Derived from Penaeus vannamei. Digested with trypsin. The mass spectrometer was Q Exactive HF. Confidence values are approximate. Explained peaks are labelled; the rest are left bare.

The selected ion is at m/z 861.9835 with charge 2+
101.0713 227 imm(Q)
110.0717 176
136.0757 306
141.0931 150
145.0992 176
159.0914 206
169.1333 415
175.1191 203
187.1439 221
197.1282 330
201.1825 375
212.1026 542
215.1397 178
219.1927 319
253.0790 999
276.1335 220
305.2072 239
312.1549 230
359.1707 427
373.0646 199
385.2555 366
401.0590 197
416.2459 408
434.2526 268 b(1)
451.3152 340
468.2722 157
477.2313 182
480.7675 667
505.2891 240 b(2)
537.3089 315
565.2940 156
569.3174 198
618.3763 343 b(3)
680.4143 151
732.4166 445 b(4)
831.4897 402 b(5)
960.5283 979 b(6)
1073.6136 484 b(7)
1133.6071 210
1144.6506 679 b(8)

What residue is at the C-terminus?
Alanine (A).

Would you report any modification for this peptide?
Yes, the following: an iTRAQ 8-plex tag on the N-terminus.

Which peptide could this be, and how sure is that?
[+304.2054]-EAINVELAFQTIA
Match confidence: 99%
Could also be: none